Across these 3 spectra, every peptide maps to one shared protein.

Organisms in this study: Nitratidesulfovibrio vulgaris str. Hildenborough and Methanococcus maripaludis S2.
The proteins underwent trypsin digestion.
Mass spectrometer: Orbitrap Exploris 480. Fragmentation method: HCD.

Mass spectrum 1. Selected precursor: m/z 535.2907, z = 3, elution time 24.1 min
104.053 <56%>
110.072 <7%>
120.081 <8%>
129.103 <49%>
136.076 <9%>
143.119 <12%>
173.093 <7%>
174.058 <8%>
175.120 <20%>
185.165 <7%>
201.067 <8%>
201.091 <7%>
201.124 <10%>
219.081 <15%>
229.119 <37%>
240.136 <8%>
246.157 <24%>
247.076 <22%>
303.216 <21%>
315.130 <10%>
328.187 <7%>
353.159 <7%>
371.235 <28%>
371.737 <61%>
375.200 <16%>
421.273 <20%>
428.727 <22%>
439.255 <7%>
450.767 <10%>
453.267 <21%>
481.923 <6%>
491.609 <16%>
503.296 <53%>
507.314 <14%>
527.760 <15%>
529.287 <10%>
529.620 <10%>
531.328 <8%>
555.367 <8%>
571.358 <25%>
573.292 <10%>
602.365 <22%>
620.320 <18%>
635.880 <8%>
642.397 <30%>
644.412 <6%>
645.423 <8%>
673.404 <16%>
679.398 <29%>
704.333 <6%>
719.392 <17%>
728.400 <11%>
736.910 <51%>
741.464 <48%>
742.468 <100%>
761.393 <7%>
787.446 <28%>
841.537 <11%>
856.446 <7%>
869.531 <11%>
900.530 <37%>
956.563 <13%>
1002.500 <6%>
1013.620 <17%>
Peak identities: 104.05 [M immonium]; 175.12 [y1+]; 219.08 [a2+]; 246.16 [y2+]; 247.08 [b2+]; 375.20 [y3+]; 450.77 [y8++]; 453.27 [y12+++]; 491.61 [y13+++]; 503.30 [y4+]; 507.31 [y9++]; 529.29 [p-H2O+++]; 529.62 [p-H2O+++ M+1]; 571.36 [y10++]; 602.37 [y5+]; 635.88 [y11++]; 673.40 [y6+]; 679.40 [y12++]; 704.33 [b6+]; 728.40 [y13-NH3++]; 736.91 [y13++]; 787.45 [y7+]; 900.53 [y8+]; 1002.50 [b9+]; 1013.62 [y9+]
Best hit: MDSEKILNAVKEAR
Confidence in the match: 0.99
Likely interfering peptide: IDVPLIDKR/2 at m/z 534.83, with 229.12 [b2+]; 303.22 [y2+]; 328.19 [b3+]; 531.33 [y4+]; 644.41 [y5+]; 741.46 [y6+]

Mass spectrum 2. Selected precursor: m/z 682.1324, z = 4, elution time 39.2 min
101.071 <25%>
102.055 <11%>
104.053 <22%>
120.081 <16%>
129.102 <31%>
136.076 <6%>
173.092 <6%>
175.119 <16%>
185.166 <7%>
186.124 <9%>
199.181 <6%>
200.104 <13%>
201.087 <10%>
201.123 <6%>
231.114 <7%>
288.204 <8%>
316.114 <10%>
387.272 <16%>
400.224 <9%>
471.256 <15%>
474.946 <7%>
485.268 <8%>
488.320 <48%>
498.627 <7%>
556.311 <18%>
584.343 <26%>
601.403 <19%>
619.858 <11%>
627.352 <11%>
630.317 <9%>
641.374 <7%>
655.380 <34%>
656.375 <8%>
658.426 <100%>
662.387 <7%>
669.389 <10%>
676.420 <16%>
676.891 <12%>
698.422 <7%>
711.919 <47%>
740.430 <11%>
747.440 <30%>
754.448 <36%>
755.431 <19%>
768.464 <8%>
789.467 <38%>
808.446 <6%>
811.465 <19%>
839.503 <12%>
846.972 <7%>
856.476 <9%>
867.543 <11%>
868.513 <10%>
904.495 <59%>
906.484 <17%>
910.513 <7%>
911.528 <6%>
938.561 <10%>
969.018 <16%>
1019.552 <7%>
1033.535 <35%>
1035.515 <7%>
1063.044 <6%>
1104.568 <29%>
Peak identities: 101.07 [Q immonium]; 102.06 [E immonium]; 104.05 [M immonium]; 173.09 [internal AE-CO]; 175.12 [y1+]; 186.12 [b2+]; 200.10 [internal AQ]; 201.09 [internal AE]; 201.12 [internal TV]; 288.20 [y2+]; 316.11 [internal AED]; 387.27 [y3+]; 400.22 [b4+]; 471.26 [b5+]; 474.95 [b15+++]; 488.32 [y4+]; 498.63 [b16+++]; 584.34 [b6+]; 601.40 [y5+]; 619.86 [b13++]; 655.38 [b7+]; 658.43 [y6+]; 711.92 [b15++]; 747.44 [b16++]; 754.45 [b8+]; 789.47 [y7+]; 811.47 [b17++]; 867.54 [b9+]; 904.50 [y8+]; 938.56 [b10+]; 969.02 [b20++]; 1033.54 [y9+]; 1063.04 [b22++]; 1104.57 [y10+]
Best hit: GKDVAIAVIAKGDLAAQAEDMGLTVIR
Confidence in the match: 0.99

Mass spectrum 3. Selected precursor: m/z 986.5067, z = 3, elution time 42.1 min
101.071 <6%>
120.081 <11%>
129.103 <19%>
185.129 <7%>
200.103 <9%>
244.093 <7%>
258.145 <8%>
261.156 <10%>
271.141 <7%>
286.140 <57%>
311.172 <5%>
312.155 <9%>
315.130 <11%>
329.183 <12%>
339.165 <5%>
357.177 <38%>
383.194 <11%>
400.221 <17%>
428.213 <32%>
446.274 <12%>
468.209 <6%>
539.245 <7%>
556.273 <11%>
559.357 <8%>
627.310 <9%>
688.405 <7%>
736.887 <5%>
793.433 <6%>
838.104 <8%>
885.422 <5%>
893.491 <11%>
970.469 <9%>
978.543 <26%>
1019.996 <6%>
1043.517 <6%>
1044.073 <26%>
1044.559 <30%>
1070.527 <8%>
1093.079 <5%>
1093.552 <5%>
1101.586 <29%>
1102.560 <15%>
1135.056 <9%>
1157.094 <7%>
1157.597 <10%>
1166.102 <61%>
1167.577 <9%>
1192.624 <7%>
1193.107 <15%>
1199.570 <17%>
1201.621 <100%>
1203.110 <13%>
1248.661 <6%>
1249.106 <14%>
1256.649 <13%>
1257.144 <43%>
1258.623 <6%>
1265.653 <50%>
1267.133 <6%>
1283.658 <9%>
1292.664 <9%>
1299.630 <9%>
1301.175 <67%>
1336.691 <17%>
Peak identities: 101.07 [Q immonium]; 129.10 [y1-H2O+]; 185.13 [internal LA]; 200.10 [internal AQ]; 258.15 [a3+]; 261.16 [y2+]; 271.14 [internal AAQ]; 286.14 [b3+]; 329.18 [a4+]; 339.17 [b4-H2O+]; 357.18 [b4+]; 400.22 [y7-H2O++]; 428.21 [b5+]; 446.27 [y4+]; 539.25 [b6-NH3+]; 556.27 [b6+]; 559.36 [y5+]; 627.31 [b7+]; 688.41 [y6+]; 736.89 [y12++]; 793.43 [y13++]; 893.49 [y15++]; 978.54 [y17++]; 1044.07 [y18++]; 1101.59 [y19++]; 1157.09 [y20-H2O++]; 1157.60 [y20-NH3++]; 1166.10 [y20++]; 1192.62 [y21-H2O++]; 1193.11 [y21-NH3++]; 1201.62 [y21++]; 1256.65 [y22-H2O++]; 1257.14 [y22-NH3++]; 1265.65 [y22++]; 1292.66 [y23-NH3++]; 1301.18 [y23++]; 1336.69 [y24++]
Best hit: GDLAAQAEDMGLTVIRQEELEELGKNK
Confidence in the match: 0.99

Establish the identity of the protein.
Large ribosomal subunit protein uL1 (rpl1, Q6M0L0, Methanococcus maripaludis).

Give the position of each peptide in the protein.
MDSEKILNAVKEAR (1-14), GKDVAIAVIAKGDLAAQAEDMGLTVIR (55-81), GDLAAQAEDMGLTVIRQEELEELGKNK (66-92).

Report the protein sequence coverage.
52 of its 213 residues (24%).